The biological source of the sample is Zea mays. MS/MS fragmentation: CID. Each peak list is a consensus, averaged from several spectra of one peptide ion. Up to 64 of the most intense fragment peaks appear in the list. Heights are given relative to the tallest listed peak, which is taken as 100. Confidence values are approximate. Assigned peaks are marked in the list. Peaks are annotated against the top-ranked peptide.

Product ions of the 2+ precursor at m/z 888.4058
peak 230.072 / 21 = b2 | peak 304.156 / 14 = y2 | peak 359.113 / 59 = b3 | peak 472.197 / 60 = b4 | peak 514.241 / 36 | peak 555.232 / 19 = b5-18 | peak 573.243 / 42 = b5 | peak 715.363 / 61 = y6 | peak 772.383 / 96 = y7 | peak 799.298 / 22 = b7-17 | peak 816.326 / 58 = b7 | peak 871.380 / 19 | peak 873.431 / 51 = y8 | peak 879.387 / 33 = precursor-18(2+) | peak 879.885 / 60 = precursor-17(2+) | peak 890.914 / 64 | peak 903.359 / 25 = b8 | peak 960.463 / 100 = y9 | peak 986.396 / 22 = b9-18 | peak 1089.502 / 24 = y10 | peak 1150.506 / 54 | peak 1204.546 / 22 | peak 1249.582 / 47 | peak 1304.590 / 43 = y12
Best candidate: NDEITNESTGPSNLER
ID confidence: 0.99
Modified residues: none | Chemical formula: C70H114N22O32 | Monoisotopic mass: 1774.7969 Da | Intensity explained: 77% | Backbone bonds with an ion: 10 of 15